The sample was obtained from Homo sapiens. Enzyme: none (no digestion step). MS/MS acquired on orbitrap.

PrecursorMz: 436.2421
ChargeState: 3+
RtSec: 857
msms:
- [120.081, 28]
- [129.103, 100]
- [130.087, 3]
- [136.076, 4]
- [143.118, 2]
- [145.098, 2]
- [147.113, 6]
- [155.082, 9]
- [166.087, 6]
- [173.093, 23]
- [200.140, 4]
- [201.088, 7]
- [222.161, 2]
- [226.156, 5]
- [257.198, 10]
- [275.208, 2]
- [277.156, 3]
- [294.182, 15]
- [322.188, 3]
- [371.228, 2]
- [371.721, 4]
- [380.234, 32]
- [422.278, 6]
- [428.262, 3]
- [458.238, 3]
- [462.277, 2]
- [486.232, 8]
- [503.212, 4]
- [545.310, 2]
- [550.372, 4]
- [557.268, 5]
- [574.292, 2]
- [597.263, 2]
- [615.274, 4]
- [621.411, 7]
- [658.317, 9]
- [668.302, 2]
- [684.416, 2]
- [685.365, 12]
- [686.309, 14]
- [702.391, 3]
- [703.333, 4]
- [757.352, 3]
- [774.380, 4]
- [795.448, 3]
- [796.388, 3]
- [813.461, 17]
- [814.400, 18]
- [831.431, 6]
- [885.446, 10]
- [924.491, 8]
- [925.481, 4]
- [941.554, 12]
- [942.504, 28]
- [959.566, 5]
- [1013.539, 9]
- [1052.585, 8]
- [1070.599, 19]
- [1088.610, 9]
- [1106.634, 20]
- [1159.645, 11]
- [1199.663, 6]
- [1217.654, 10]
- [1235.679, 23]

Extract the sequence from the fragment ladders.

A precursor at m/z 436.2421 with charge 3+ means a neutral mass of 1305.704 Da.

y series, reading in from the C-terminus, initial value water plus a proton (19.018):
y1 166.087: +147.069 = F
y2 294.182: +128.095 = K
y3 422.278: +128.096 = K
y4 550.372: +128.094 = K
y5 621.411: +71.039 = A
y? 1106.634: +485.223 = residues not identified by this step
y? 1235.679: +129.045 = E
Remainder from the last y ion to MH+: 71.03 = A

Starting from a proton (1.007), the b series reads from the N-terminus:
b2 201.088: +200.081 = a gap that may be A + E, or C + P (this step gives no order)
b4 486.232: +285.144 = a gap that may be E + R, or V + W (this step gives no order)
b5 557.268: +71.036 = A
b6 686.309: +129.041 = E
b7 757.352: +71.043 = A
b8 885.446: +128.094 = K
b9 1013.539: +128.093 = K
Difference between MH+ less water and the last b ion: 275.16 = a gap that may be F + K (this step gives no order)

Combined: AE<285.144>AEAKKKF. These steps give only the mass of each gap.

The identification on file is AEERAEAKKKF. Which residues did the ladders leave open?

ER weighs 285.144, for the gap of 285.144.
Peptide mass: 1305.704 Da (calculated).

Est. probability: 99%
Explained peaks: 120.081 = imm F, 166.087 = y(1), 173.093 = a(2), 201.088 = b(2), 277.156 = y(2)-NH3, 294.182 = y(2), 422.278 = y(3), 458.238 = a(4), 486.232 = b(4), 545.310 = y(9)-NH3^2, 550.372 = y(4), 557.268 = b(5), 621.411 = y(5), 658.317 = a(6), 668.302 = b(6)-H2O, 686.309 = b(6), 757.352 = b(7), 885.446 = b(8), 1013.539 = b(9), 1106.634 = y(9), 1235.679 = y(10)